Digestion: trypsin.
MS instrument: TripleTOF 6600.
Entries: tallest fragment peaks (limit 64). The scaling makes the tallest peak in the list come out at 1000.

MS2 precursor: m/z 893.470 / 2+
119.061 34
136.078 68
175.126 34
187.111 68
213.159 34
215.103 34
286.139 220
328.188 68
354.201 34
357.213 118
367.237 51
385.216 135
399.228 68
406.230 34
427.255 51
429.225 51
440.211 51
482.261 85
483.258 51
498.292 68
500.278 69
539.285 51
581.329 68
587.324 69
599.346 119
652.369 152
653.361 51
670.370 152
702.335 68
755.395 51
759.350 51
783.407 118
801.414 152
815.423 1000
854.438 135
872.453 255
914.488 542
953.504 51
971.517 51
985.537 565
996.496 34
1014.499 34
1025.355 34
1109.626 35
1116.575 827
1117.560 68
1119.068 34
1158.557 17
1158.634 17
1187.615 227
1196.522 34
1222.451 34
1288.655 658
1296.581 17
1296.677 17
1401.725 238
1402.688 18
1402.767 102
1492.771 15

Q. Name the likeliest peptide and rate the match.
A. AVDVLTAMAVPVELSDR
Probability: 0.99

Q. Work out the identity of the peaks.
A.
815.423	y7
914.488	y8
985.537	y9
1116.575	y10
1187.615	y11
1288.655	y12
1401.725	y13
286.139	b3
385.216	b4
498.292	b5
599.346	b6
670.370	b7
801.414	b8
872.453	b9
971.517	b10
1296.677	b13
581.329	b6-H2O
652.369	b7-H2O
783.407	b8-H2O
854.438	b9-H2O
953.504	b10-H2O
357.213	a4
213.159	VL internal
215.103	VD internal
328.188	DVL internal
427.255	VDVL internal

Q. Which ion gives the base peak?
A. m/z 815.423 is assigned as y7, that is, the last 7 residues (PVELSDR), charge 1+.

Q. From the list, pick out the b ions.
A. b3, b4, b5, b6, b7, b8, b9, b10 and b13.

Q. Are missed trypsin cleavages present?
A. None.

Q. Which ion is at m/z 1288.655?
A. m/z 1288.655, ion y12, the last 12 residues (TAMAVPVELSDR), charge 1+.